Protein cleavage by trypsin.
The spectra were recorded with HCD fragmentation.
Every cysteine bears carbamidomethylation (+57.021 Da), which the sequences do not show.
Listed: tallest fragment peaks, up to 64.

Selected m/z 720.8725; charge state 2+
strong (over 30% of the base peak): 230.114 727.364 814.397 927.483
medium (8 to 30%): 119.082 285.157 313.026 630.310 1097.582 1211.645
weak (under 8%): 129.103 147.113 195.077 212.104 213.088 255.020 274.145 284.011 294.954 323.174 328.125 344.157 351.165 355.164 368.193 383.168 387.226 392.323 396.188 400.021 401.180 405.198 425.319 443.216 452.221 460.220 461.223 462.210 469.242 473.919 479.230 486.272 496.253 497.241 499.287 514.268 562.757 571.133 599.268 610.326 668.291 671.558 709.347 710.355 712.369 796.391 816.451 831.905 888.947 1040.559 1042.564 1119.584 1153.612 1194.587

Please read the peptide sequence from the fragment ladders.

The precursor has m/z 720.8725 and charge 2+, which gives a neutral mass of 1439.730 Da.

y series (read from the C-terminus; start 19.018, water plus a proton):
y1 147.113: +128.095 = K
y3 405.198: +258.085 = tentatively E + E
y5 630.310: +225.112 = a gap that may be P + Q (this step gives no order)
y6 727.364: +97.054 = P
y7 814.397: +87.033 = S
y8 927.483: +113.086 = L/I
y9 1040.559: +113.076 = L/I
y10 1097.582: +57.023 = G
The gap from the last y ion to the whole peptide (MH+) is 343.16, which corresponds to an unread stretch

b ladder as read from the N-terminus, with a proton (1.007) as the base:
b2 230.114: +229.107 = a gap that may be Q + T (this step gives no order)
b3 344.157: +114.043 = N
b4 401.180: +57.023 = G
b5 514.268: +113.088 = L/I

So far the sequence reads <gap 229.107>NGLLSP<gap 225.112><gap 258.085>K, with masses in place of the unread parts. Each L may be isoleucine.

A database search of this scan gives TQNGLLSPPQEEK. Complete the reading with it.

229.107: TQ, 229.106 by calculation
225.112: PQ, 225.111 by calculation
258.085: EE, 258.085 by calculation
The peptide's calculated mass is 1439.726 Da.

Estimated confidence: 0.99
Explained peaks: 129.103: y1-H2O, 147.113: y1, 212.104: b2-H2O, 213.088: b2-NH3, 230.114: b2, 285.157: internal-NGL, 323.174: internal-PPQ, 344.157: b3, 355.164: internal-PQE, 383.168: b4-H2O, 401.180: b4, 405.198: y3, 486.272: a5, 496.253: b5-H2O, 497.241: b5-NH3, 514.268: b5, 610.326: b6-NH3, 630.310: y5, 709.347: y6-H2O, 712.369: prec-NH3 2+, 727.364: y6, 796.391: y7-H2O, 814.397: y7, 927.483: y8, 1040.559: y9, 1097.582: y10, 1194.587: y11-NH3, 1211.645: y11